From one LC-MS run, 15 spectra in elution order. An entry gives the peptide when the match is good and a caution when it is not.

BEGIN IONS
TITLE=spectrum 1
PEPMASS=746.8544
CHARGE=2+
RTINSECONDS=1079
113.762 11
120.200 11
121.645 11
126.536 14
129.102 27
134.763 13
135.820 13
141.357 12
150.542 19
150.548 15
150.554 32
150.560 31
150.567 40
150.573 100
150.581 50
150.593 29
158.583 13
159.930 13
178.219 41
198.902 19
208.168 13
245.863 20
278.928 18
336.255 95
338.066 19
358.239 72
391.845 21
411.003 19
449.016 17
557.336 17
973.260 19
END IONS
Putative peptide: unidentified

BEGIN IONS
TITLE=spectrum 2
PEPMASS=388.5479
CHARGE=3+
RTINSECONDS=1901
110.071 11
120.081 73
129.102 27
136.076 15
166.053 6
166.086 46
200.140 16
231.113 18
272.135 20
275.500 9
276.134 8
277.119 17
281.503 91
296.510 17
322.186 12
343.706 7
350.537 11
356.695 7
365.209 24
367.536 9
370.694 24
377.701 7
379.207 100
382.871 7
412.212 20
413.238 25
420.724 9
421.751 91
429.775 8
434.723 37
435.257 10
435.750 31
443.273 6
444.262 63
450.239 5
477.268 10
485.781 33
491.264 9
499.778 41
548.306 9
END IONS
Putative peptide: RDKSRNIQF
Reliability: 99%
Runners-up: n/a
Modified residues: none | Molecular formula: C49H82N18O15 | Precursor mass error: +1.0 ppm | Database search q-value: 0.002 | Protein match: Calcium-binding protein 39 (CAB39, Q9Y376) | Protein positions: 264-272
Annotation:
120.081  Imm-F
166.086  y1
272.135  b2
276.134  y2-18
277.119  y2-17
322.186  b5^2
370.694  b6-17^2
379.207  b6^2
382.871  p-17^3
435.750  b7^2
491.264  b8-17^2
499.778  b8^2

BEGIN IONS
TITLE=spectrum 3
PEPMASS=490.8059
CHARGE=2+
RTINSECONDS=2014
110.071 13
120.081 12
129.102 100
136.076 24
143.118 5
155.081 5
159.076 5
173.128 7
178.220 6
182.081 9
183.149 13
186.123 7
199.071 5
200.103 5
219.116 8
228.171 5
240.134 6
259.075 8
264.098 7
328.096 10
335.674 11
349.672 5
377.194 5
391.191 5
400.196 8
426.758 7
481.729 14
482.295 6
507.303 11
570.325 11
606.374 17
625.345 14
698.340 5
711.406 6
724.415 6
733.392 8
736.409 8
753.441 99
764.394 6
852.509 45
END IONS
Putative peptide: KVFVGRFK
Reliability: 80%
Runners-up: KVFGRVKF (10%)
Another sequence also explains some of the peaks.
Annotation, assuming the first:
120.081  Imm-F
129.102  y1-18
228.171  b2
426.758  y7^2
482.295  p-17^2
507.303  y4
606.374  y5
736.409  y6-17
753.441  y6
852.509  y7

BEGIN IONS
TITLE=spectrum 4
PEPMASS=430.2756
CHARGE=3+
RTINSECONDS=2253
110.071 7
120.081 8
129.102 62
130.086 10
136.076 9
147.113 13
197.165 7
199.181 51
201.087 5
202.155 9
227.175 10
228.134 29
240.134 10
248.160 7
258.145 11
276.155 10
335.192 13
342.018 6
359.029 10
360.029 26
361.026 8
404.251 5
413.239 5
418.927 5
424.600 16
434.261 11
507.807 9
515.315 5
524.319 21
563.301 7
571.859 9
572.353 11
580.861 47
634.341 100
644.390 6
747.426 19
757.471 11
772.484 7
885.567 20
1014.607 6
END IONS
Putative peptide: KLFRNILKEK
Reliability: 99%
Runners-up: n/a
Modified residues: none | Molecular formula: C60H105N17O14 | Precursor mass error: +1.8 ppm | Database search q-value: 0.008 | Protein match: Fructose-bisphosphate aldolase B (ALDOB, P05062) | Protein positions: 92-101
Annotation:
120.081  Imm-F
129.102  y1-18
130.086  y1-17
147.113  y1
258.145  y2-18
276.155  y2
404.251  y3
424.600  p-17^3
515.315  y8-18^2
524.319  y8^2
571.859  b9^2
572.353  y9-17^2
580.861  y9^2
772.484  b6
885.567  b7

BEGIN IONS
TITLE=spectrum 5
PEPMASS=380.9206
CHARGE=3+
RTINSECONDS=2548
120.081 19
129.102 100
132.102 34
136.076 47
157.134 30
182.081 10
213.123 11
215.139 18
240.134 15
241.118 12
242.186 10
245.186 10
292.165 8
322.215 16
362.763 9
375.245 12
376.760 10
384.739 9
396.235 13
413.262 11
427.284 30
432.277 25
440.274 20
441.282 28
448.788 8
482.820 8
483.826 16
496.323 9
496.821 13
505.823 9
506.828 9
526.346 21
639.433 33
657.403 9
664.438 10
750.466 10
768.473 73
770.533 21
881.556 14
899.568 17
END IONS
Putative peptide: KELLRQKLL
Reliability: 98%
Runners-up: n/a
Modified residues: none | Molecular formula: C52H97N15O13 | Precursor mass error: +0.8 ppm | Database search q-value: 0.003 | Protein match: RNA polymerase-associated protein CTR9 homolog (CTR9, Q6PD62) | Protein positions: 849-857
Annotation:
132.102  y1
240.134  b2-18
241.118  b2-17
245.186  y2
375.245  p-17^3
384.739  b6^2
413.262  internal RQK
440.274  b7-17^2
448.788  b7^2
496.323  b8-18^2
496.821  b8-17^2
506.828  y8^2
526.346  internal LRQK
750.466  b6-18
768.473  b6

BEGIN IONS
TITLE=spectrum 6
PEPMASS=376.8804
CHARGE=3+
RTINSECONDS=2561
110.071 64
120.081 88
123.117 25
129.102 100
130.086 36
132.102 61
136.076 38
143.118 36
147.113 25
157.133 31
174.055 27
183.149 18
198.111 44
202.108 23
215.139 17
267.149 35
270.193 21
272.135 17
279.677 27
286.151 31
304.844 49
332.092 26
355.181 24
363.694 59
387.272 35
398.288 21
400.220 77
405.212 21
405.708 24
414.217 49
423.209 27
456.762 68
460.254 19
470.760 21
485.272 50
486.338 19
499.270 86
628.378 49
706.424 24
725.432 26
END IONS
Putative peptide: REHFRTIGL
Reliability: 99%
Runners-up: n/a
Modified residues: none | Molecular formula: C50H81N17O13 | Precursor mass error: -0.5 ppm | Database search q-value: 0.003 | Protein match: Jerky protein homolog (JRK, O75564) | Protein positions: 280-288
Annotation:
110.071  Imm-H
120.081  Imm-F
132.102  y1
286.151  b2
355.181  b5-17^2
363.694  b5^2
405.212  b6-18^2
405.708  b6-17^2
414.217  b6^2
423.209  b3
470.760  b7^2
499.270  b8^2
706.424  y6

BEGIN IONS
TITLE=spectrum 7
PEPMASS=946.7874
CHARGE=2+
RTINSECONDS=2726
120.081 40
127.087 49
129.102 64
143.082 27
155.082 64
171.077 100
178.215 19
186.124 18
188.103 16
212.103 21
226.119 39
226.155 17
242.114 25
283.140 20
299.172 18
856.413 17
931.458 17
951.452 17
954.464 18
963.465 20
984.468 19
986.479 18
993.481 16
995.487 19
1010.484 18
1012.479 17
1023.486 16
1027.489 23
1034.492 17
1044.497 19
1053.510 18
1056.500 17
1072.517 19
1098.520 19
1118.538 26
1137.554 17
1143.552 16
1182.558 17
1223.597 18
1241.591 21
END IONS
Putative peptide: no peptide assigned

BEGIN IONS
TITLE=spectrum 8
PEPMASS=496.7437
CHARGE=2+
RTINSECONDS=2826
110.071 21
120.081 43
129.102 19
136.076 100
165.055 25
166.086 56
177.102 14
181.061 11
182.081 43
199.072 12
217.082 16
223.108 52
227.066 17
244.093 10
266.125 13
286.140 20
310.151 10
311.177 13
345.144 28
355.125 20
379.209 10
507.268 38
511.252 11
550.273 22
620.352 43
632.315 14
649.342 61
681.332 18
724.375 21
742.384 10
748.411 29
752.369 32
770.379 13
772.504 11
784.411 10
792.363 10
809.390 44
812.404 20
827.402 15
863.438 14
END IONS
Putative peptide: EDQLRGAGF
Reliability: 99%
Runners-up: n/a
Modified residues: none | Molecular formula: C42H65N13O15 | Precursor mass error: +0.5 ppm | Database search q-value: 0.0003 | Protein match: OCIA domain-containing protein 2 (OCIAD2, Q56VL3) | Protein positions: 114-122
Annotation:
120.081  Imm-F
166.086  y1
217.082  a2
223.108  y2
227.066  b2-18
244.093  internal DQ
345.144  a3
355.125  b3-18
507.268  y5
620.352  y6
681.332  b6-18
742.384  a7
748.411  y7
752.369  b7-18
770.379  b7
809.390  b8-18
827.402  b8
863.438  y8

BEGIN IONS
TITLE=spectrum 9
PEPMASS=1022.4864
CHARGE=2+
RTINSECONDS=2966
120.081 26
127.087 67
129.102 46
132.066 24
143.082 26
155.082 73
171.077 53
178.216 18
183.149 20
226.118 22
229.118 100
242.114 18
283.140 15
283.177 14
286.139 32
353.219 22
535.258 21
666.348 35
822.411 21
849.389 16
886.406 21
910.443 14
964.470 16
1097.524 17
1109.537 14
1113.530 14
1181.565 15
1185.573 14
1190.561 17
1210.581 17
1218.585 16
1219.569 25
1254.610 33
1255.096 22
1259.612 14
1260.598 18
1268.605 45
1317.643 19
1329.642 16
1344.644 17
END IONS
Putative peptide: no confident match

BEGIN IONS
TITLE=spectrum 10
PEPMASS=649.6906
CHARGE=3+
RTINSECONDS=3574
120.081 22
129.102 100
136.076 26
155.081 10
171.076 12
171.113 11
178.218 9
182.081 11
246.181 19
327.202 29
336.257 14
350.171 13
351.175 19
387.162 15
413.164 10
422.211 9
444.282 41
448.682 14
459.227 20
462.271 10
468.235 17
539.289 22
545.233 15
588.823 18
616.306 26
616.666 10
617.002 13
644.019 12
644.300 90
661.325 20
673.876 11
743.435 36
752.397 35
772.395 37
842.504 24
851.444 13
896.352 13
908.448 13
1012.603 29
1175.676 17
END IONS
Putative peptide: RDDTGVKYGLVGLEPTKV
Reliability: 99%
Runners-up: n/a
Modified residues: none | Molecular formula: C86H143N23O28 | Precursor mass error: +1.4 ppm | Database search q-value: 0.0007 | Protein match: SPRY domain-containing protein 4 (SPRYD4, Q8WW59) | Protein positions: 47-64
Annotation:
136.076  Imm-Y
171.113  internal GL
246.181  y2
327.202  internal PTK
387.162  b3
444.282  y4
459.227  b8-18^2
462.271  internal KYGL
468.235  b8^2
545.233  b5
616.306  a6
644.019  p-17^3
644.300  b6
743.435  y7
752.397  b14^2
772.395  b7
842.504  y8
851.444  b16^2
1012.603  y10
1175.676  y11

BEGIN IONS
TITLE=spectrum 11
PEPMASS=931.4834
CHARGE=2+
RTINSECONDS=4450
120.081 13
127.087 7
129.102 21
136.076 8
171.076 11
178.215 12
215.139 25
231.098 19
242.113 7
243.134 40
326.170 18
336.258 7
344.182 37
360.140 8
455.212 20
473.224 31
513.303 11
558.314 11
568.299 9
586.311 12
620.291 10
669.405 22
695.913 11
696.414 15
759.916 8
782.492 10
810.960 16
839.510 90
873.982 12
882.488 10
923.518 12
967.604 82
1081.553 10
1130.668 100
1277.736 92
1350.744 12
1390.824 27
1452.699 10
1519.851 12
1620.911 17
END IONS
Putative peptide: unidentified

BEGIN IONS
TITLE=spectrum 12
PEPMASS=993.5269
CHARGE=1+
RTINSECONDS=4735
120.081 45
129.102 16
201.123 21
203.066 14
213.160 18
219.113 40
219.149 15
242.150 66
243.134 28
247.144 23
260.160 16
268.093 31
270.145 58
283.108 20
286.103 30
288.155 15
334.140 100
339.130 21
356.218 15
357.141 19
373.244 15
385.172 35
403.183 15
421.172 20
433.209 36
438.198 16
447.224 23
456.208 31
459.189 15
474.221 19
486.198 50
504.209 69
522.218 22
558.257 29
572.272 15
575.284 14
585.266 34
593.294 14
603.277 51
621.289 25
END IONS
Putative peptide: FADSTVLQL
Reliability: 95%
Runners-up: n/a
Modified residues: none | Molecular formula: C45H72N10O15 | Precursor mass error: +1.8 ppm | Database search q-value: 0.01 | Protein match: Nucleoside diphosphate phosphatase ENTPD5 (ENTPD5, O75356) | Protein positions: 393-401
Annotation:
120.081  Imm-F
219.113  b2
242.150  y2-18
260.160  y2
270.145  internal STV-18
288.155  internal STV
334.140  b3
373.244  y3
403.183  internal DSTV
421.172  b4
504.209  b5-18
522.218  b5
593.294  a6
603.277  b6-18
621.289  b6

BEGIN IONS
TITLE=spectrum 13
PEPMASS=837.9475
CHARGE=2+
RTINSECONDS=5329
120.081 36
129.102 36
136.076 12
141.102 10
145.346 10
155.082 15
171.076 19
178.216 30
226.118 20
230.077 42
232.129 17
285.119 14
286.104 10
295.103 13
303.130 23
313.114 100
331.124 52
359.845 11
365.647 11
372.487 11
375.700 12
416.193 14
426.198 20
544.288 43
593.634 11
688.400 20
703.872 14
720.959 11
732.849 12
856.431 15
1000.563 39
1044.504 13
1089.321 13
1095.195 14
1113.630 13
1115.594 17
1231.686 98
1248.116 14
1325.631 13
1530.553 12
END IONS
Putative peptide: no confident match

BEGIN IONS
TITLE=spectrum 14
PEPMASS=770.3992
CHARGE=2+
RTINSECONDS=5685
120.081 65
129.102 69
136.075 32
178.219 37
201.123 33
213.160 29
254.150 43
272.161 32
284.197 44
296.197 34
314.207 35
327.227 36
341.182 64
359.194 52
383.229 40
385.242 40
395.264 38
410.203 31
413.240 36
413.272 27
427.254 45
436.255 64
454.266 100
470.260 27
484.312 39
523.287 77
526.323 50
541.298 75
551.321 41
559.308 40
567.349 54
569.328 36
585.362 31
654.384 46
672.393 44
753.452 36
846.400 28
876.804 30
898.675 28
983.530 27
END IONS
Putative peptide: no reliable match

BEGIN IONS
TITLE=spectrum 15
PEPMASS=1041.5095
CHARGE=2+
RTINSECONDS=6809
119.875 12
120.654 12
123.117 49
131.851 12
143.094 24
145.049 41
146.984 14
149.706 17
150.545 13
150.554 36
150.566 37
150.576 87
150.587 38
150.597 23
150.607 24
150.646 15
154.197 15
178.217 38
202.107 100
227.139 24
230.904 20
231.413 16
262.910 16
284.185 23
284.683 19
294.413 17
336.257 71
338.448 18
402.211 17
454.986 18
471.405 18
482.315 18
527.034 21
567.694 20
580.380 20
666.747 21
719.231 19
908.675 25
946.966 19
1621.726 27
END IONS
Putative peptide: unassigned

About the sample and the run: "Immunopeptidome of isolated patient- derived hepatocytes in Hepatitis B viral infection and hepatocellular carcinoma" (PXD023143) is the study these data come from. Origin (species): Homo sapiens. Sample details: extract: HLA-I bound peptides (immunoprecipitation). The peptides were not produced by a protease digestion step. Tandem mass spectra were obtained on Orbitrap Fusion Lumos by means of HCD fragmentation.